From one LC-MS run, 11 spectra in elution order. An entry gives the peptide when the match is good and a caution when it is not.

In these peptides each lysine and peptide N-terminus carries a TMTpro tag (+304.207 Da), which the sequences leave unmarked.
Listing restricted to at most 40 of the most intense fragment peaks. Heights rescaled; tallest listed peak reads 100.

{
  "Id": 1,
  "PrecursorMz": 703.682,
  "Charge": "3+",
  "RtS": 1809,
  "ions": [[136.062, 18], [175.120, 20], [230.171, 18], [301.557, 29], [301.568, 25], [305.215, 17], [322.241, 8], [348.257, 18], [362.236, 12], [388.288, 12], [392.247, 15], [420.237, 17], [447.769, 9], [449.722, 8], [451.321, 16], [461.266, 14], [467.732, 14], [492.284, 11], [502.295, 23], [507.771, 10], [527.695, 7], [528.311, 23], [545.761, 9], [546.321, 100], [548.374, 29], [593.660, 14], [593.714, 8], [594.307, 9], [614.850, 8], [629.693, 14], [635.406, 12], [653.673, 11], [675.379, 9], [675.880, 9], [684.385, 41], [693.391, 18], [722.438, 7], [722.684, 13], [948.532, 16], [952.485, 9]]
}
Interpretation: GTT[+79.9663]PPRS[+79.9663]PESSPK [90%] / GT[+79.9663]TPPRS[+79.9663]PESSPK [5%]
Chemical formula: C72[13C]14H145N19[15N]4O33P2
Annotated peaks for the leading candidate:
- tag ion, 305.215
- b1, 362.236
- y1, 451.321
- b3-H3PO4, 546.321
- y2, 548.374
- y3, 635.406
- y10-H3PO4++, 684.385
- y4, 722.438
- y6, 948.532

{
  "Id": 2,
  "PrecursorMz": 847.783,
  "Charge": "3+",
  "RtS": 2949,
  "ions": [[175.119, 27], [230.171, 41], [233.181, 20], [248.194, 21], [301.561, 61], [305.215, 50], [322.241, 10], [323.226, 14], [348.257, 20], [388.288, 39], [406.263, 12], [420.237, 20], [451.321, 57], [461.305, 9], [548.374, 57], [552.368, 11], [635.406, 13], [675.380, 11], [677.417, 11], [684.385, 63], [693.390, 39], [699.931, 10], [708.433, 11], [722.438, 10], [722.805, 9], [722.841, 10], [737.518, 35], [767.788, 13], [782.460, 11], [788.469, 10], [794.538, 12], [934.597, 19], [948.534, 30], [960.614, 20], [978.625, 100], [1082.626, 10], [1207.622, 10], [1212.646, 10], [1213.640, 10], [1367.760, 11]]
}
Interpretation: KGTT[+79.9663]PPRS[+79.9663]PESSPK [90%] / KGT[+79.9663]TPPRS[+79.9663]PESSPK [5%]
Chemical formula: C86[13C]21H182N22[15N]6O37P2
Annotated peaks for the leading candidate:
- tag ion, 305.215
- y1, 451.321
- y2, 548.374
- y3, 635.406
- y10-H3PO4++, 684.385
- y4, 722.438
- b1, 737.518
- b2, 794.538
- y6, 948.534
- b4-H3PO4, 978.625
- y10-H3PO4, 1367.760

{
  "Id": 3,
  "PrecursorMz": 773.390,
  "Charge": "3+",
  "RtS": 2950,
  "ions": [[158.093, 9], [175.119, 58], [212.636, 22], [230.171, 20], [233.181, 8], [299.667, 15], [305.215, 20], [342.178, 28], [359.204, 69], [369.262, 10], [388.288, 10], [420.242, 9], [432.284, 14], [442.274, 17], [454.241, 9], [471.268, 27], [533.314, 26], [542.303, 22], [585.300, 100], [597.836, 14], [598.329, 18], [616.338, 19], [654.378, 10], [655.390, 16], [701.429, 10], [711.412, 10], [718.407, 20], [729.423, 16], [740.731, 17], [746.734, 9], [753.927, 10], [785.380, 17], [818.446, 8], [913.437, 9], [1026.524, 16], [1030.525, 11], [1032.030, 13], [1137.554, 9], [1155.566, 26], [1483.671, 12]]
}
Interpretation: KGS[+79.9663]SDELQAEPEPSR [90%] / KGSS[+79.9663]DELQAEPEPSR [5%]
Chemical formula: C82[13C]14H159N22[15N]4O37P
Annotated peaks for the leading candidate:
- y1-NH3, 158.093
- y1, 175.119
- tag ion, 305.215
- y3-NH3, 342.178
- y3, 359.204
- b1++, 369.262
- b3-H3PO4++, 432.284
- b5-H3PO4++, 533.314
- y5, 585.300
- b6-H3PO4++, 597.836
- b7-H3PO4++, 654.378
- b8-H3PO4++, 718.407
- precursor-H3PO4+++, 740.731
- b9-H3PO4++, 753.927
- y7, 785.380
- b10-H3PO4++, 818.446
- y8, 913.437
- y9, 1026.524
- y10-H2O, 1137.554
- y10, 1155.566
- y14-H3PO4, 1483.671

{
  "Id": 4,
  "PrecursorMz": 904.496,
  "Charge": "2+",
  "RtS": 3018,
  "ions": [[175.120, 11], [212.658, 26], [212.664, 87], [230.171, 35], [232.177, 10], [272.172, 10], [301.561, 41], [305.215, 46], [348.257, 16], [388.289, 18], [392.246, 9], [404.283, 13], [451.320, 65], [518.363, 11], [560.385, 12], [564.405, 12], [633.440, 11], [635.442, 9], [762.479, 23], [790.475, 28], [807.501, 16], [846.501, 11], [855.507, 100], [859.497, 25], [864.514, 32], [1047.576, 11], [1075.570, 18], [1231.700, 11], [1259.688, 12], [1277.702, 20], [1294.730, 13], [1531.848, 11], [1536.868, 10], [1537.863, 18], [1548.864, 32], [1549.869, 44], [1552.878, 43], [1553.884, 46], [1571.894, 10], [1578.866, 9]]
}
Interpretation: VRTES[+79.9663]SEALK [60%] / VRTESS[+79.9663]EALK [40%]
Annotated peaks for the leading candidate:
- tag ion, 305.215
- b1, 404.283
- y1, 451.320
- b2, 560.385
- y2, 564.405
- a3, 633.440
- y3, 635.442
- a4, 762.479
- b4, 790.475
- precursor-H3PO4++, 855.507
- b5-H3PO4, 859.497
- b7-H3PO4, 1075.570
- b9-H3PO4, 1259.688

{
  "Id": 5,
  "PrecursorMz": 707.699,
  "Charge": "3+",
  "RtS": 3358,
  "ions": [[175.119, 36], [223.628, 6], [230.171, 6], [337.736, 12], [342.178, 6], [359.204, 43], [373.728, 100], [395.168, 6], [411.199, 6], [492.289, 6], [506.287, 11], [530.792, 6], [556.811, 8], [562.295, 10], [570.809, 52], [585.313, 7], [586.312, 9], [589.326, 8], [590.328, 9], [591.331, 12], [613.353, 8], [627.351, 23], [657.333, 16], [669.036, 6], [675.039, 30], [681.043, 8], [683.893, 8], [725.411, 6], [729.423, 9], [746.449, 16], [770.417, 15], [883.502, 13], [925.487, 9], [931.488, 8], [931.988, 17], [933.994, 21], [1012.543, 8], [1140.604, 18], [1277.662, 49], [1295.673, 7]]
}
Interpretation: ARVDHGAEIITQS[+79.9663]PSR [65%] / ARVDHGAEIIT[+79.9663]QSPSR [35%]
Annotated peaks for the leading candidate:
- y1, 175.119
- y3-NH3, 342.178
- y3, 359.204
- b4++, 373.728
- int HGAE, 395.168
- b7++, 506.287
- b8-NH3++, 562.295
- b8++, 570.809
- b9++, 627.351
- y6-H3PO4, 657.333
- precursor-H3PO4+++, 675.039
- b10++, 683.893
- b11-H2O++, 725.411
- b4-NH3, 729.423
- b4, 746.449
- y7-H3PO4, 770.417
- b5, 883.502
- y9-H3PO4, 1012.543
- b8, 1140.604
- y12-H3PO4, 1277.662

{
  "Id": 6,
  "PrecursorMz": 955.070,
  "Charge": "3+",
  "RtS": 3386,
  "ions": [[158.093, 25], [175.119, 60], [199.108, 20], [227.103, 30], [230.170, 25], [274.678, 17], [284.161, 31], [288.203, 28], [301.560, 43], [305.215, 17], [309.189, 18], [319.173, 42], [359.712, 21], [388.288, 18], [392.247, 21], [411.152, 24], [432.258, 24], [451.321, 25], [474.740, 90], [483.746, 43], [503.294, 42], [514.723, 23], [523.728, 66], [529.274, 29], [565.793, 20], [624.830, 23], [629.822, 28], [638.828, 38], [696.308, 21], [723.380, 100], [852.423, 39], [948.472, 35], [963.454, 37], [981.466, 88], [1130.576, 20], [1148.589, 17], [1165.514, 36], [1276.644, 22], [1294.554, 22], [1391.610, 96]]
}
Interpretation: SRS[+79.9663]ESDLSQPES[+79.9663]DEEGYALSGR [85%] / SRSES[+79.9663]DLSQPES[+79.9663]DEEGYALSGR [15%]
Chemical formula: C104[13C]7H178N30[15N]2O52P2
Annotated peaks for the leading candidate:
- y1-NH3, 158.093
- y1, 175.119
- int PE-CO, 199.108
- int PE, 227.103
- b2++, 274.678
- tag ion, 305.215
- b3-H3PO4++, 309.189
- y3, 319.173
- b1, 392.247
- y4, 432.258
- b6-H3PO4++, 474.740
- y5, 503.294
- b6-H2O++, 514.723
- b6++, 523.728
- b9-H3PO4++, 638.828
- y13-H3PO4++, 696.308
- y7, 723.380
- y8, 852.423
- b6-H3PO4, 948.472
- y9-H2O, 963.454
- y9, 981.466
- b8-H3PO4, 1148.589
- y11-H3PO4, 1165.514
- b9-H3PO4, 1276.644
- y12-H3PO4, 1294.554
- y13-H3PO4, 1391.610

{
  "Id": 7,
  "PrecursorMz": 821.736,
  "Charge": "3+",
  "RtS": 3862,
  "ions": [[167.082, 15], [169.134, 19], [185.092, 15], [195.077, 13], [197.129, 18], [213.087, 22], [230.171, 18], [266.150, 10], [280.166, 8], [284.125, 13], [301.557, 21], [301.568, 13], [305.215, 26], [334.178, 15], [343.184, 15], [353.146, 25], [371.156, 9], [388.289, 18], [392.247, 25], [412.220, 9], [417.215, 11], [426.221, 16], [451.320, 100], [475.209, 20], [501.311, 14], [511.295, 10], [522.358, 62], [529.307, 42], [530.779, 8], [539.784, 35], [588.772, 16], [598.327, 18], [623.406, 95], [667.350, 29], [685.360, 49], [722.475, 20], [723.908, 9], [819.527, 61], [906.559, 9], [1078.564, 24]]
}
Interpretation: SHSS[+79.9663]PS[+79.9663]LNPDASPVTAK [70%] / SHS[+79.9663]SPS[+79.9663]LNPDASPVTAK [30%]
Annotated peaks for the leading candidate:
- int SP-H2O, 167.082
- int PV-CO, 169.134
- int SP, 185.092
- int PV, 197.129
- int PD, 213.087
- int PDA, 284.125
- tag ion, 305.215
- b4-H3PO4++, 343.184
- int PDAS, 371.156
- b1, 392.247
- y1, 451.320
- b6-H3PO4++, 475.209
- a2, 501.311
- b2-H2O, 511.295
- y2, 522.358
- b2, 529.307
- b8-H3PO4++, 588.772
- b3-H2O, 598.327
- y3, 623.406
- b4-H3PO4, 685.360
- y4, 722.475
- y5, 819.527
- y6, 906.559

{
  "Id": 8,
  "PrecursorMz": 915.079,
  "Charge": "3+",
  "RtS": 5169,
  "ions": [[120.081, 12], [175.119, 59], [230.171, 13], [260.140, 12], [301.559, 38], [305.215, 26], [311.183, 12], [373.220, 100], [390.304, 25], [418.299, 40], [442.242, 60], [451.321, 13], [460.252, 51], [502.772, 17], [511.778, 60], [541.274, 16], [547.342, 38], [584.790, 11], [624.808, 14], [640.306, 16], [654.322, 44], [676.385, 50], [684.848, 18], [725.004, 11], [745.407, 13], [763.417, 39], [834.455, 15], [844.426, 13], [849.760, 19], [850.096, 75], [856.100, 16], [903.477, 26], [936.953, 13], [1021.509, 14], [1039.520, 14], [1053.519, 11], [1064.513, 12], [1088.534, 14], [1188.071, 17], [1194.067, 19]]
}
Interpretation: LEESAS[+79.9663]FESLSPSSRPDS[+79.9663]PTR [90%]
Chemical formula: C103[13C]7H178N28[15N]2O47P2
Annotated peaks:
- immonium F, 120.081
- y1, 175.119
- tag ion, 305.215
- y3, 373.220
- a1, 390.304
- b1, 418.299
- y4-H3PO4, 442.242
- y10-H3PO4++, 541.274
- b2, 547.342
- y11-H3PO4++, 584.790
- int PSSRPD, 640.306
- y6-H3PO4, 654.322
- b3, 676.385
- y13-H3PO4++, 684.848
- b4-H2O, 745.407
- b4, 763.417
- b5, 834.455
- b6-H3PO4, 903.477
- b17-H3PO4++, 1053.519

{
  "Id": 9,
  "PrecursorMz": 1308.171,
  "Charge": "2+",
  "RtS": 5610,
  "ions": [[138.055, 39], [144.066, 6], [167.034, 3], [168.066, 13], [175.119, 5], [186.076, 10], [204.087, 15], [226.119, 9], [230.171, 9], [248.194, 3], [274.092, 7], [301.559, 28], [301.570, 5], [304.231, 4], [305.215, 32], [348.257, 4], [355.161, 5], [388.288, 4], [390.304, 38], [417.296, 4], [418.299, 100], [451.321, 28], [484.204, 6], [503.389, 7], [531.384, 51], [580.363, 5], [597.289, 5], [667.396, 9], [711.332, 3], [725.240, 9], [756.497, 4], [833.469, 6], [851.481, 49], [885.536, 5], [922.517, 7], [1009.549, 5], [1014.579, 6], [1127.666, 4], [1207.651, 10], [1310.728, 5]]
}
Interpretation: IIPQEELNS[+79.9663]PTSAPSSEK [90%]
Chemical formula: C98[13C]14H186N23[15N]4O41P
Annotated peaks:
- int PQ, 226.119
- tag ion, 305.215
- int PQE, 355.161
- a1, 390.304
- b1, 418.299
- y1, 451.321
- int PQEE, 484.204
- a2, 503.389
- b2, 531.384
- y2, 580.363
- int PQEEL, 597.289
- y3, 667.396
- int PQEELN, 711.332
- b4, 756.497
- y5-H2O, 833.469
- y5, 851.481
- b5, 885.536
- y6, 922.517
- y7, 1009.549
- b6, 1014.579
- b7, 1127.666
- y9, 1207.651
- b9-H3PO4, 1310.728

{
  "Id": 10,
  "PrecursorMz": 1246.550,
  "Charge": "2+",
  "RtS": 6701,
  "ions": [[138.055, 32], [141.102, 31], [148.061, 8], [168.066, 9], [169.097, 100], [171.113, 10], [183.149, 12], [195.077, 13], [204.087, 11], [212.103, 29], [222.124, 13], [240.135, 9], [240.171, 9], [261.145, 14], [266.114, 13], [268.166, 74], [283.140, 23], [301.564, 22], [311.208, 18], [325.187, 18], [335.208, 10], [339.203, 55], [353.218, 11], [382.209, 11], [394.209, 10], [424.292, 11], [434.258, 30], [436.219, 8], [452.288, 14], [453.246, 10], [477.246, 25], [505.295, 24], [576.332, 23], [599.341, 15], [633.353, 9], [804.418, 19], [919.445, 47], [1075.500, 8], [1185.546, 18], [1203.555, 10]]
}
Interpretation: EAAGGNDS[+79.9663]SGATS[+79.9663]PINPAVALE [50%] / EAAGGNDSS[+79.9663]GATS[+79.9663]PINPAVALE [35%] / EAAGGNDSSGAT[+79.9663]S[+79.9663]PINPAVALE [5%]
Annotated peaks for the leading candidate:
- y1, 148.061
- y2, 261.145
- int PAV, 268.166
- int NPA, 283.140
- int PIN, 325.187
- int PAVA, 339.203
- int NPAV, 382.209
- b1, 434.258
- int PAVAL, 452.288
- b2, 505.295
- b3, 576.332
- y6, 599.341
- b4, 633.353
- b6, 804.418
- b7, 919.445
- b9-H3PO4, 1075.500
- b11-H3PO4, 1203.555

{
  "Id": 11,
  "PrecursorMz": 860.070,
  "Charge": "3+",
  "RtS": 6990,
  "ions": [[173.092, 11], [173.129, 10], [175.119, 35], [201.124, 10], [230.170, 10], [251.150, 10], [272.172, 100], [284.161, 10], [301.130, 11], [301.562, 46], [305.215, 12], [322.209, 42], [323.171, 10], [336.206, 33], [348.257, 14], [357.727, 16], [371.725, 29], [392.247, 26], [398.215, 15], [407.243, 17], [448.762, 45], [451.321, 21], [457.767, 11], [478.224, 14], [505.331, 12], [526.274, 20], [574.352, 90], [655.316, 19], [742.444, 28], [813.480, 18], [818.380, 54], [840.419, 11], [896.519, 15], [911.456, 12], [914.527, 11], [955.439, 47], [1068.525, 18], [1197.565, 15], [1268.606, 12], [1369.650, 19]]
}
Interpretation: SLS[+79.9663]PAATVTAELHYEQGS[+79.9663]PR [99%]
Chemical formula: C99[13C]7H171N27[15N]2O41P2
Annotated peaks:
- int AT, 173.092
- int TV-CO, 173.129
- y1, 175.119
- int TV, 201.124
- int LH, 251.150
- y2, 272.172
- int HY, 301.130
- tag ion, 305.215
- b1, 392.247
- y4-H3PO4, 398.215
- y8-H3PO4++, 478.224
- b2, 505.331
- y5-H3PO4, 526.274
- b3-H3PO4, 574.352
- y6-H3PO4, 655.316
- b5-H3PO4, 742.444
- b6-H3PO4, 813.480
- y7-H3PO4, 818.380
- b5, 840.419
- b6, 911.456
- b7-H3PO4, 914.527
- y8-H3PO4, 955.439
- y9-H3PO4, 1068.525
- y10-H3PO4, 1197.565
- y11-H3PO4, 1268.606
- y12-H3PO4, 1369.650

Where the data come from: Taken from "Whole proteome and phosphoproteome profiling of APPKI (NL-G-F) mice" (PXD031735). Species sampled: Mus musculus. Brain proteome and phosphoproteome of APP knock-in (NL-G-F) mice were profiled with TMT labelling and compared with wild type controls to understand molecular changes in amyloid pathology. Conditions of this sample: material: brain. The peptides come from proteins digested with trypsin. The instrument was Q Exactive HF, and the fragmentation method was HCD.